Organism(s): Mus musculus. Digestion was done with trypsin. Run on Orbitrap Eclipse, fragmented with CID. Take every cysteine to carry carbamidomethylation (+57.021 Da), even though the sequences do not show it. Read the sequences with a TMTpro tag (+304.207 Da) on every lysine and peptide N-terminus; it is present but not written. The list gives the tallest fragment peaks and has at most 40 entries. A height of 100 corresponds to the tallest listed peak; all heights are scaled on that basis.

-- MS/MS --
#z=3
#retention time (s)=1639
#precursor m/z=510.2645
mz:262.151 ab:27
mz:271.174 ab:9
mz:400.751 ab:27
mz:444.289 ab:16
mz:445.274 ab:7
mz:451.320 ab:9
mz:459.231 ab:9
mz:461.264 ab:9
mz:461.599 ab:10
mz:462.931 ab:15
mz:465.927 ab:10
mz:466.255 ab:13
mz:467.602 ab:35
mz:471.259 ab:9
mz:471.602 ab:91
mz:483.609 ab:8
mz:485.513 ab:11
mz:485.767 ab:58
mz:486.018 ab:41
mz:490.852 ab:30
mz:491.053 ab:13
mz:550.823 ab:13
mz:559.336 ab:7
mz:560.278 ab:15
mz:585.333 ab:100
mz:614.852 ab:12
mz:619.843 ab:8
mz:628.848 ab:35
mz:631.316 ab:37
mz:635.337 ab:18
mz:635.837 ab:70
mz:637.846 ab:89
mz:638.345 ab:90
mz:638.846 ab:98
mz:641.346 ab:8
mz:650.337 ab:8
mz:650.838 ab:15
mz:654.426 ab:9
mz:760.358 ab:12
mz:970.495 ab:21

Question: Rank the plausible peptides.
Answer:
1. RPLEATQS[+79.9663]SR	confident

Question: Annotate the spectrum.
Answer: 262.151: y_2 | 400.751: b_4^2 | 550.823: b_7^2 | 459.231: y_4-H3PO4 | 560.278: y_5-H3PO4 | 631.316: y_6-H3PO4 | 760.358: y_7-H3PO4 | 970.495: y_9-H3PO4 | 271.174: b_2-NH3^2 | 654.426: b_3-NH3 | 585.333: b_8-H3PO4^2 | 628.848: b_9-H3PO4^2

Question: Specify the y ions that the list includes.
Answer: y2.

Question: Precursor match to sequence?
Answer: Using the theoretical m/z of 510.2650, one obtains an error of -0.9 ppm.

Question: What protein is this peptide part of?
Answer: E3 ubiquitin-protein ligase CBL (Cbl, P22682), residues 715 to 724.